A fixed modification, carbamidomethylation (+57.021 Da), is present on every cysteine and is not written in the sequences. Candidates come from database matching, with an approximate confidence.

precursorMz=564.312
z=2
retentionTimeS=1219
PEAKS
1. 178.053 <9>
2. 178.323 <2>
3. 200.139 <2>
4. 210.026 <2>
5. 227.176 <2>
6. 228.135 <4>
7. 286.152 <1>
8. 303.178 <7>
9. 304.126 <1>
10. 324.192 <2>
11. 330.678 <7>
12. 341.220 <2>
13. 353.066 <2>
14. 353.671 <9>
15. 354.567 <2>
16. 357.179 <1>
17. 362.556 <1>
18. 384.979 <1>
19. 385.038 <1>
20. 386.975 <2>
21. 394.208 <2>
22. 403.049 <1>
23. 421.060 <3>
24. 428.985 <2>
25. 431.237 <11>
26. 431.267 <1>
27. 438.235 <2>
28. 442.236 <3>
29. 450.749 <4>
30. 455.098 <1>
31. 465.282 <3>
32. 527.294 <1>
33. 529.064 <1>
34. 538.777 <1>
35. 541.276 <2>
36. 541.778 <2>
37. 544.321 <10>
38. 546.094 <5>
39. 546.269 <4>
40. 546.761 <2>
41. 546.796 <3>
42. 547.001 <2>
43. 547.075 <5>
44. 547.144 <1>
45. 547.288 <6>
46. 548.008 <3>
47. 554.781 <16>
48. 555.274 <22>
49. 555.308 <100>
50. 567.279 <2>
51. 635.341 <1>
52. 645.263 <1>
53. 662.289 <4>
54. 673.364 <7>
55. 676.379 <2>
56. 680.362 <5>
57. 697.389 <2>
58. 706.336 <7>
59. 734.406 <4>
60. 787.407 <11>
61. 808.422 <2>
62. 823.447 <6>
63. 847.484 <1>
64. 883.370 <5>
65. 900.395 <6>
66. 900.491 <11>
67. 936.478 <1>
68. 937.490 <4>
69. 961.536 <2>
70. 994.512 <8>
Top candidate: QVLNELQQR 99%
Mods: none
Theoretical neutral mass: 1126.6095 Da
Bond coverage: 6 of 8
Neutral mass: 1126.609 Da
Residues whose order the peaks leave open: Q1-V2, Q8-R9
Fragment assignments: 555.308 -> prec-H2O(2+) | 787.407 -> y6 | 431.237 -> y3 | 900.491 -> y7 | 544.321 -> y4 | 673.364 -> y5 | 303.178 -> y2 | 680.362 -> b6-NH3 | 450.749 -> y7(2+) | 228.135 -> b2 | 442.236 -> y7-NH3(2+) | 567.279 -> b5-NH3 | 394.208 -> y6(2+) | 341.220 -> b3 | 324.192 -> b3-NH3 | 438.235 -> b4-NH3 | 697.389 -> b6 | 808.422 -> b7-NH3 | 200.139 -> a2 | 357.179 -> internal-LNE | 527.294 -> y4-NH3 | 286.152 -> y2-NH3 | 936.478 -> b8-NH3

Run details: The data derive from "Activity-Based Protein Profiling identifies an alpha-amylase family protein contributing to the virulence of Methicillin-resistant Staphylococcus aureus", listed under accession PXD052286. The sample originates from Staphylococcus aureus. Recorded for this sample: strain: USA300 JE2; material: cells; medium: tryptic soy agar with 100 mM MgCl2; time: 24 h growth; extract: streptavidin enrichment of probe-labelled proteins. Digestion of the proteins employed trypsin. How were the spectra acquired? On LTQ Orbitrap, using CID.